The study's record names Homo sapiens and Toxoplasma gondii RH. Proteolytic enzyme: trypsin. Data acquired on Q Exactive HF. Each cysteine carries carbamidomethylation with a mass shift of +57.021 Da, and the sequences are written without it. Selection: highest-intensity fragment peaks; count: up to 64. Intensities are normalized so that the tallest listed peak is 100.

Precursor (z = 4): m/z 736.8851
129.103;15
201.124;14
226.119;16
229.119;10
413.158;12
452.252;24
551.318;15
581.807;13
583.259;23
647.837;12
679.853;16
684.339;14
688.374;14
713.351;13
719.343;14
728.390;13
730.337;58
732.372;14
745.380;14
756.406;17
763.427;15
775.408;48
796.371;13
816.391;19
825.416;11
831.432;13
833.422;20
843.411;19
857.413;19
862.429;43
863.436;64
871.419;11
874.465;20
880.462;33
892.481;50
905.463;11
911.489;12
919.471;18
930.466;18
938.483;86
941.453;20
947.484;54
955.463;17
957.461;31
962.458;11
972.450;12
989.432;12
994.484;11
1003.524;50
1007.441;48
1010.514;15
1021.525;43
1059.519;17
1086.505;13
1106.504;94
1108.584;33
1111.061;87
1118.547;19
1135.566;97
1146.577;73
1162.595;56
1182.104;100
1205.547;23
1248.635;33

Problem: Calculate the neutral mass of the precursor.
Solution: 2943.511 Da; that is (m/z − 1.00728) times 4.

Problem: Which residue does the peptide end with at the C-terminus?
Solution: That is lysine (K).

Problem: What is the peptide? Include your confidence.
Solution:
1) IDKPQAASEEELRQQLGLYSHVTFGK (confidence 0.99)

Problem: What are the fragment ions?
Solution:
ion	m/z
y(1)-H2O	129.103
a(2)	201.124
b(2)	229.119
y(4)	452.252
y(5)	551.318
y(24)(4+)	679.853
y(6)	688.374
prec-H2O(4+)	732.372
y(7)	775.408
b(15)(2+)	862.429
y(23)(3+)	863.436
y(8)	938.483
b(17)(2+)	947.484
y(10)	1108.584
y(19)(2+)	1111.061
y(20)(2+)	1146.577
y(21)(2+)	1182.104